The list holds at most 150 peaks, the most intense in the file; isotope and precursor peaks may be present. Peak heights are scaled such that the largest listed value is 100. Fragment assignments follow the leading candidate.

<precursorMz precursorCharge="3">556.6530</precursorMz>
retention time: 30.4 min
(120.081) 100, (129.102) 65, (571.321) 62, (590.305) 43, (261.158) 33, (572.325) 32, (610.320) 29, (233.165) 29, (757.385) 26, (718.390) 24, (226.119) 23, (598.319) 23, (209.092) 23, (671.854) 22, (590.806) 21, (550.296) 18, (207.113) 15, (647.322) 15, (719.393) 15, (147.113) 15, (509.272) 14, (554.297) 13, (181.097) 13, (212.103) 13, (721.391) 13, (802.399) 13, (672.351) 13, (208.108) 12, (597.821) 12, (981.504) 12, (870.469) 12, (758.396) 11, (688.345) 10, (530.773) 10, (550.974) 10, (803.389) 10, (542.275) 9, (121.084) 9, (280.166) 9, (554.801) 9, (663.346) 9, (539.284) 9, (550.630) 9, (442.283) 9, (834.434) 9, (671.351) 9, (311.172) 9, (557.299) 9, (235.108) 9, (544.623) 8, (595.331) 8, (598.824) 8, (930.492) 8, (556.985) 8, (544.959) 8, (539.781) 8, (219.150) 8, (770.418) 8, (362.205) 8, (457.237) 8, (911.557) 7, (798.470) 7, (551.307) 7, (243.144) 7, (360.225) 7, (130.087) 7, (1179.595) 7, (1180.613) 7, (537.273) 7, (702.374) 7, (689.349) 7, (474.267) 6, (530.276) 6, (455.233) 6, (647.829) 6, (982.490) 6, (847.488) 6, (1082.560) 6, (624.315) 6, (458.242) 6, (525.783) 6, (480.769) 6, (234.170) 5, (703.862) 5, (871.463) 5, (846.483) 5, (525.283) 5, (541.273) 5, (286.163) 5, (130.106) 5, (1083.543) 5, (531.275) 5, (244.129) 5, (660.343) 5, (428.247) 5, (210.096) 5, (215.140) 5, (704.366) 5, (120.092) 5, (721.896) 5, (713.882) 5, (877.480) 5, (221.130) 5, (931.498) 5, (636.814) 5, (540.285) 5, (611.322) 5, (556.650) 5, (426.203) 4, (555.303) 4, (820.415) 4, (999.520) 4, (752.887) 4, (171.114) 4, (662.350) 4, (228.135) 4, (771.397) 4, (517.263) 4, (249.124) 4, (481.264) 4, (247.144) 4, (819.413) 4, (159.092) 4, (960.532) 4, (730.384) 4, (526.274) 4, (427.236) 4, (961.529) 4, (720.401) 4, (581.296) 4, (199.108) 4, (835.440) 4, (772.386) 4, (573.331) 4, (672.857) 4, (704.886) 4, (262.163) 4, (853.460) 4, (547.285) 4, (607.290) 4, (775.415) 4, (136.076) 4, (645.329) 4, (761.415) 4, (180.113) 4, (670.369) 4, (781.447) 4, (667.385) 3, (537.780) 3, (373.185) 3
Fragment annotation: 120.081 F immonium; 129.102 y(1)-H2O; 610.320 y(5); 757.385 y(6); 147.113 y(1); 509.272 y(4); 981.504 y(8)-H2O; 870.469 y(7); 550.974 precursor-NH3³⁺; 121.084 F immonium 13C; 556.985 precursor³⁺ 13C; 770.418 y(13)²⁺; 362.205 y(3); 911.557 b(8); 798.470 b(7); 551.307 precursor-NH3³⁺ 13C; 130.087 y(1)-NH3; 982.490 y(8)-NH3; 130.106 y(1)-H2O 13C; 428.247 int. LGKE; 713.882 y(12)²⁺; 611.322 y(5) 13C; 556.650 precursor³⁺; 999.520 y(8); 704.886 y(12)-H2O²⁺; 761.415 b(13)²⁺; 781.447 b(7)-NH3
Rank 1: KLGKELELFTFSQK (firm)
Modifications: none
Formula: C78H126N18O22
Monoisotopic mass: 1666.9294 Da
Mass error: +4.6 ppm
Matched intensity: 27%
Cleavages seen: 9 of 13
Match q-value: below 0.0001
Neutral mass: 1666.937 Da
Residues the ladder does not order: G3-L6, S12-Q13
Likely interfering peptide: QPVFSFNKFPNVNK [z=3] - 226.119 b(2); 261.158 y(2); 360.225 y(3); 474.267 y(4); 571.321 y(5); 718.390 y(6); 846.483 y(7); 960.532 y(8)

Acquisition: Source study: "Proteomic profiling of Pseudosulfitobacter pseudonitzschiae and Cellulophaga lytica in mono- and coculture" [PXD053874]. The study's record names Cellulophaga lytica and Pseudosulfitobacter pseudonitzschiae. Sample details: material: cells from agar colonies; medium: RMAR agar (1.2% agar). Digest: trypsin. Instrument: Orbitrap Exploris 480; fragmentation: HCD.